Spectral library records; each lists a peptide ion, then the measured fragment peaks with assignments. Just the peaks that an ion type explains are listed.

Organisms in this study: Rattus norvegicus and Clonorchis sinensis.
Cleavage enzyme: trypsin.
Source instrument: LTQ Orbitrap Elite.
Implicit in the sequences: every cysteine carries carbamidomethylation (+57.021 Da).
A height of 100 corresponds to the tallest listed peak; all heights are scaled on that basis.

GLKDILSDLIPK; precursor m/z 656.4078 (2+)
101.108	6	immonium K
129.103	100	y1-H2O
130.087	8	y1-NH3
143.119	18	a2
147.114	30	y1
226.156	13	y2-H2O
244.167	86	y2
281.199	3	b3-H2O
298.142	7	LSD-H2O internal
316.152	23	LSD internal
342.205	10	DIL internal
357.215	8	LKD internal
396.228	5	b4-H2O
414.238	23	b4
429.237	14	DILS internal
470.298	3	LKDI internal
527.324	9	b5
640.407	4	b6
842.466	6	b8
Posterior probability: 0.99

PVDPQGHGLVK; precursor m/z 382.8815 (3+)
110.071	100	immonium H
129.102	52	y1-H2O
130.086	26	y1-NH3
147.113	31	y1
169.133	50	a2
197.129	12	b2
246.183	8	y2
252.110	12	GHG internal
308.171	11	HGL internal
312.155	17	b3
365.192	12	GHGL internal
366.180	11	b7 2+
394.689	11	b8 2+
416.286	10	y4
477.222	9	PQGHG internal
590.306	10	PQGHGL internal
610.372	12	y6
Posterior probability: 0.99